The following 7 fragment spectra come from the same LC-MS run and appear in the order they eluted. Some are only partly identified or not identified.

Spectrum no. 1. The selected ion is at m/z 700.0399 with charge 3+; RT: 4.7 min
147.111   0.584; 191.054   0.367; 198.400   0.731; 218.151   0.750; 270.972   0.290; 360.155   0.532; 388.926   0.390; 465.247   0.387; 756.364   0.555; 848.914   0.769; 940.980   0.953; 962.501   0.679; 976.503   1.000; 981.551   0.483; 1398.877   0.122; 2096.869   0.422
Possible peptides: no confident match

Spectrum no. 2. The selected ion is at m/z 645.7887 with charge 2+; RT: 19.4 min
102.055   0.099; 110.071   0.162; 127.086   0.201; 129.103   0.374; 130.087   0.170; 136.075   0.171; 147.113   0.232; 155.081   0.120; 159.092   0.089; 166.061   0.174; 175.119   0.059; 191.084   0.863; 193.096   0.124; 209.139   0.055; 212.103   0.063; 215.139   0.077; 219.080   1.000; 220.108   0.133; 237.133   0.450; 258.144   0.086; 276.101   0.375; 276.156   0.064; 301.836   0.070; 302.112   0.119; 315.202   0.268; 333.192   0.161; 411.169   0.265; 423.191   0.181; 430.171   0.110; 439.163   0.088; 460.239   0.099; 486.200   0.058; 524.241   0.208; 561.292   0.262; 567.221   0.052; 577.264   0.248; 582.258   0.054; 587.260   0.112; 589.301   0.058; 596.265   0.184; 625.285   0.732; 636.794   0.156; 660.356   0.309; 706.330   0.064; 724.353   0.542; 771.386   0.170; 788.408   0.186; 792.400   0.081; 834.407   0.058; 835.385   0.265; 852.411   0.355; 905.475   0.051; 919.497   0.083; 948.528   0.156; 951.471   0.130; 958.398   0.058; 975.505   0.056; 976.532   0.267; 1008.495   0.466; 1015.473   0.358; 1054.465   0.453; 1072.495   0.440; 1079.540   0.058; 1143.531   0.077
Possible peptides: unassigned

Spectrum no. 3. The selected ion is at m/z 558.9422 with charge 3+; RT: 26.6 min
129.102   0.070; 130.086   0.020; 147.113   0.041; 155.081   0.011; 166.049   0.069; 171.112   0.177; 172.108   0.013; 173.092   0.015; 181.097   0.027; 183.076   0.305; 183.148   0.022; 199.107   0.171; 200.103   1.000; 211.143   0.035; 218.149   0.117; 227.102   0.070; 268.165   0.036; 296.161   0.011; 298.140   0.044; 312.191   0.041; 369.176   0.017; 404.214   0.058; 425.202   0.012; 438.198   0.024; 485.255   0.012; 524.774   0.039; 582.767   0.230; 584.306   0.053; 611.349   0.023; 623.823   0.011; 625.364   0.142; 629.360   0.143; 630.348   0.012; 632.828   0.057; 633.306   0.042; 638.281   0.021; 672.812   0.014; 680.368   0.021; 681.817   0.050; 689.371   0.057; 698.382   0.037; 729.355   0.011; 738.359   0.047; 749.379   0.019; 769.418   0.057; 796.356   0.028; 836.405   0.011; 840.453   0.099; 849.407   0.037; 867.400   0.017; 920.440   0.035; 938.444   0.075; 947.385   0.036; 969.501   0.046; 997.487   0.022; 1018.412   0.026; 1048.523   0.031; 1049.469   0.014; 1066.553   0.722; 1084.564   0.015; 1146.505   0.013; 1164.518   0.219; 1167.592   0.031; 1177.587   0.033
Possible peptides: unknown

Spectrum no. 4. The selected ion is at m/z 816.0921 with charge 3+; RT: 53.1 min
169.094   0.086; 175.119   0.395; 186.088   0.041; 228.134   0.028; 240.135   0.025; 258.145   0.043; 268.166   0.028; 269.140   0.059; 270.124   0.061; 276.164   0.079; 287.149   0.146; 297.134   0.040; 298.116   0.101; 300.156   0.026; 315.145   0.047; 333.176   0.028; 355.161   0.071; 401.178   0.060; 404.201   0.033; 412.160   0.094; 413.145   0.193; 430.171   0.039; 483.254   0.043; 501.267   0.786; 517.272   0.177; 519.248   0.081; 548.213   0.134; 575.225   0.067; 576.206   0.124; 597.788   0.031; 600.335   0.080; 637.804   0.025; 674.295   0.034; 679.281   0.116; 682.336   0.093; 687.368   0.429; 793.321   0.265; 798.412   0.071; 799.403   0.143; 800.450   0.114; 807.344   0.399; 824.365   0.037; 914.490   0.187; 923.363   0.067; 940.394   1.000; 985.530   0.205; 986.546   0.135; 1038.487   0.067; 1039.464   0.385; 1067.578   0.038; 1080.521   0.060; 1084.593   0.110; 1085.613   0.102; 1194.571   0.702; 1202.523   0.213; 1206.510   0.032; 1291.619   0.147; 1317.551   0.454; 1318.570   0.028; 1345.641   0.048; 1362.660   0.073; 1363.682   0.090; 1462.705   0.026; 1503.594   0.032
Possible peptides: no peptide assigned
Several fragments fit a peptide of similar m/z: QWDYVFNC(cam)GGETR (2+), giving y1 175.119, y2 276.164, b2 315.145, b3 430.171, y5 519.248, y6 679.281, y7 793.321, y8 940.394, y9 1039.464, y10 1202.523, y11 1317.551

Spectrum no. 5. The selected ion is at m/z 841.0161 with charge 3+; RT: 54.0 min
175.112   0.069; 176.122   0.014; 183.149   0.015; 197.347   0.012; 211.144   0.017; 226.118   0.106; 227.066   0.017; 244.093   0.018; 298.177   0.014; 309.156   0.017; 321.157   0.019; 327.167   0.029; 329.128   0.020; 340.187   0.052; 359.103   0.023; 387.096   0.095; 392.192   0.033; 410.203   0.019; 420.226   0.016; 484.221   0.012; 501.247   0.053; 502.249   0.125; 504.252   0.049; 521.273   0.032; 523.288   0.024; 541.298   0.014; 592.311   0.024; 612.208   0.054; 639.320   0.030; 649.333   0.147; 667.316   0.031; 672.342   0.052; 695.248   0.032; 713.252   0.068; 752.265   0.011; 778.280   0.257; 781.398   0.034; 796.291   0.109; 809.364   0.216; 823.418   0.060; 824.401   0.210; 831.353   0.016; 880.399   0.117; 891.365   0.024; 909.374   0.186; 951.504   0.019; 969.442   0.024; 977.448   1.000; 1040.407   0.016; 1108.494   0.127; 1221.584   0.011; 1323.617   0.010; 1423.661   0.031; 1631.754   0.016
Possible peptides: no reliable match

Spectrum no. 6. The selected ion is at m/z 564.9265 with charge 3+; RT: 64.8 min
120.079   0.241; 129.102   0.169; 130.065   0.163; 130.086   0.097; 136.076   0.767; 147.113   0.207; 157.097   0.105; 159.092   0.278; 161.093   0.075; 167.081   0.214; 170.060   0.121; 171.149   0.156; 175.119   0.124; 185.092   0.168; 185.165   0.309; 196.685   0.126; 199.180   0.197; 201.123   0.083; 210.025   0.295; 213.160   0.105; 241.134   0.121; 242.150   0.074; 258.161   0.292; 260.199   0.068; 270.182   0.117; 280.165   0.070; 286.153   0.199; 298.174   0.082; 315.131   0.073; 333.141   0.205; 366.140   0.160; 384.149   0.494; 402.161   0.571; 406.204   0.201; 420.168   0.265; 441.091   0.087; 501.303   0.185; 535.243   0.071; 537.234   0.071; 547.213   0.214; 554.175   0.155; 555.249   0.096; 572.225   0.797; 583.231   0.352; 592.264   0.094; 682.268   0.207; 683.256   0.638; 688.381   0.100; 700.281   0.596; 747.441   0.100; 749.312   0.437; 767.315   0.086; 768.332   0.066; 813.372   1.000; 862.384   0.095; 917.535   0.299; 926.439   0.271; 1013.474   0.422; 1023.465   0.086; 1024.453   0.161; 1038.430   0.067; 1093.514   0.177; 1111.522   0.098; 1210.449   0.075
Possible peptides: no reliable match

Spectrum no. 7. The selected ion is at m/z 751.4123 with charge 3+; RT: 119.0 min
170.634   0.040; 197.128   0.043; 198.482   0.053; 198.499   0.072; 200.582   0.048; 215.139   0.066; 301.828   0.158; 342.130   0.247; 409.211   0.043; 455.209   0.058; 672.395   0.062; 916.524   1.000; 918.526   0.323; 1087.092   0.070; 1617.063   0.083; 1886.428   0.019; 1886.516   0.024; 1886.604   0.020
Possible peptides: unidentified

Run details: This sample is of Sordaria macrospora origin. Experimental condition: strain: R19027 (wild type); genotype: wild type; genome: PRJNA391581; material: mycelium; time: 7 days; medium: BMM liquid medium; method: trypsin digestion, pH 8. Digestion was done with trypsin.